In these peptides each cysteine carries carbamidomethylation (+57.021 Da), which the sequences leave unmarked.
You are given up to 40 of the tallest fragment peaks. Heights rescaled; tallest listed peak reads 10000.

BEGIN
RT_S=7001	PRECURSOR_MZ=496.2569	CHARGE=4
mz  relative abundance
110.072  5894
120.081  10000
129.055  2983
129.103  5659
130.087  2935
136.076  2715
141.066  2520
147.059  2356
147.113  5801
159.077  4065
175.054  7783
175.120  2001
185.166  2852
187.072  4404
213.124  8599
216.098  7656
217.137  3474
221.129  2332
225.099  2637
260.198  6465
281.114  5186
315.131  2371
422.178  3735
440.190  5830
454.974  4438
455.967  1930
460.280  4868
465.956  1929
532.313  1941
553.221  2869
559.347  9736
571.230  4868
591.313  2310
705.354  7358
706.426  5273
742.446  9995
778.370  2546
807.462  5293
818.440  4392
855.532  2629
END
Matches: {"HSQSMIEDAQLPLEQKK": "fairly confident"}
Mods: none
Error: +2.3 ppm
Bond coverage: 7 of 16
Source protein: Ras GTPase-activating-like protein IQGAP2 (IQGAP2, Q13576)
Location: 1355-1371
Protein's organism: Homo sapiens
Residues the ladder does not order: H1-S2, Q3-S4, I6-Q10, P12-L13, E14-K16
Assigned peaks:
mz,ion
110.072,imm H
129.103,y1-H2O
130.087,y1-NH3
147.113,y1
225.099,b2
315.131,int. DAQ
422.178,b4-H2O
440.190,b4
532.313,y4
553.221,b5-H2O
571.230,b5
742.446,y6
855.532,y7

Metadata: Source organism: Homo sapiens. Sample details: strain: HEK293T; material: cells; method: Q Exactive, data-dependent MS/MS. The protease here was trypsin. Fragment ions were generated by HCD.